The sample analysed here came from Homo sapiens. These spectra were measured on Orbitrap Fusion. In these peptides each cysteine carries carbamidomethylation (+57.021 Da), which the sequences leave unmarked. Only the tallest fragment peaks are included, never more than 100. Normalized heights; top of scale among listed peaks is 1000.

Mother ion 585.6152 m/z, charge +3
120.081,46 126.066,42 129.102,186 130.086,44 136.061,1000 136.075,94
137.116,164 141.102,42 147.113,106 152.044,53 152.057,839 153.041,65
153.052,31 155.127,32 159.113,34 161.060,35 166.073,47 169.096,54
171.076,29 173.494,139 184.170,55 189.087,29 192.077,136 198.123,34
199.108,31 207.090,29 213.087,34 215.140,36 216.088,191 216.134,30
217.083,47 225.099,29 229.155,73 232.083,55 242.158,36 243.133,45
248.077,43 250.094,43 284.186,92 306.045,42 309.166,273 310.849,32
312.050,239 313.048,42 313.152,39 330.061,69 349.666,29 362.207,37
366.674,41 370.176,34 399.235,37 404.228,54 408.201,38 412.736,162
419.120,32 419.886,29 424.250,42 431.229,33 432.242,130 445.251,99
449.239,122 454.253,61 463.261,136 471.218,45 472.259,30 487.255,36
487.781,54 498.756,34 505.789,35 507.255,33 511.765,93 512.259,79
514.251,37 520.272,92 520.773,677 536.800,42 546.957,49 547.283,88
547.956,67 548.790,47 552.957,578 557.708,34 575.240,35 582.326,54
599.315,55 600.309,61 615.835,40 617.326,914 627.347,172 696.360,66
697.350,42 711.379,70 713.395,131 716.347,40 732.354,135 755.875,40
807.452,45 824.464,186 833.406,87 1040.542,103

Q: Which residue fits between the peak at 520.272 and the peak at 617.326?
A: The spacing of 97.054 matches proline (P), whose residue mass is 97.053.

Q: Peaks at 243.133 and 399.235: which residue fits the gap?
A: Subtraction gives 156.102, which matches the residue mass of arginine (R) (156.101).

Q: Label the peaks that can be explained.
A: 129.10 (y1-H2O), 130.09 (y1-NH3), 141.10 (int. PA-CO), 147.11 (y1), 169.10 (int. PA), 189.09 (int. TD-CO), 213.09 (int. DP), 215.14 (a2), 217.08 (int. TD), 243.13 (b2), 309.17 (y6++), 362.21 (y3), 366.67 (y7++), 370.18 (int. PASN), 399.24 (b3), 408.20 (y8-H2O++), 412.74 (b7-H3PO4++), 431.23 (y4-H2O), 449.24 (y4), 463.26 (b8-H3PO4++), 471.22 (int. PASNT), 520.27 (y5), 520.77 (b9-H3PO4++), 552.96 (precursor-H3PO4+++), 599.32 (y6-H2O), 600.31 (y6-NH3), 617.33 (y6), 627.35 (b5), 696.36 (b6-H3PO4), 732.35 (y7), 755.88 (b14-H3PO4++), 824.46 (b7-H3PO4), 833.41 (y8), 1040.54 (b9-H3PO4)

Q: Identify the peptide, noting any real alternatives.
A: LERLDS[Phospho]KTDPASNTK
Estimated confidence: confident, 99%

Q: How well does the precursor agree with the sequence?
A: From the calculated m/z, 585.6155, an error of -0.6 ppm follows.

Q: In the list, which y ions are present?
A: y1, y3, y4, y5, y6, y7 and y8.

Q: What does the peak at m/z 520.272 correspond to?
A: The peak at m/z 520.272 belongs to y5, i.e. the last 5 residues (ASNTK), charge 1+.